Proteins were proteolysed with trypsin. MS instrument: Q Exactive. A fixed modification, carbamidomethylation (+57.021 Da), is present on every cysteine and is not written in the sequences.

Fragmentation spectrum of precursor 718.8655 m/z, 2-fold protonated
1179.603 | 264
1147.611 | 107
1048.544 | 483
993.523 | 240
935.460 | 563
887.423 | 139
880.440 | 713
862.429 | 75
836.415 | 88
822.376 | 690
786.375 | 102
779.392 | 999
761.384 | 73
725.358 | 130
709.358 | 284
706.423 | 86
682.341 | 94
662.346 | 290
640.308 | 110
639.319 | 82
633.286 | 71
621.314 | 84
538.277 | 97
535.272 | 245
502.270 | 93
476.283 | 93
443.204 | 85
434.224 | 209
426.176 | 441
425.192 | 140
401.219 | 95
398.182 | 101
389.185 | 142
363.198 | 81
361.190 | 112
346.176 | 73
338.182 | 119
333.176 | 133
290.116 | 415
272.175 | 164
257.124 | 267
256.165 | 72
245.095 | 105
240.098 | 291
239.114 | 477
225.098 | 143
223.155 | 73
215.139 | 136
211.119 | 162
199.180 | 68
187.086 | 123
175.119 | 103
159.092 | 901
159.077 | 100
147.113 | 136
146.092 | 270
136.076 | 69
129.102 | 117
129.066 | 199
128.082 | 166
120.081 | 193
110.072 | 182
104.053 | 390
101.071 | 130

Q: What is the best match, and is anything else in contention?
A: TGMVLLCGEITSR, 99%

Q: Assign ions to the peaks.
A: M immonium = 104.053 | b2 = 159.077 | y1 = 175.119 | b3 = 290.116 | y3-NH3 = 346.176 | a4 = 361.190 | y3 = 363.198 | b4 = 389.185 | internal GMVL = 401.219 | y4 = 476.283 | b5 = 502.270 | y6 = 662.346 | y7 = 822.376 | y8 = 935.460 | y9 = 1048.544 | y10 = 1147.611
Probably co-isolated: QQWITPFTTGEK, charge 2, m/z 718.36; its peaks: y1 = 147.113 | b2 = 257.124 | y3 = 333.176 | y4 = 434.224 | b3 = 443.204 | y5 = 535.272 | y6 = 682.341 | y7 = 779.392 | y8 = 880.440 | y9 = 993.523 | y10 = 1179.603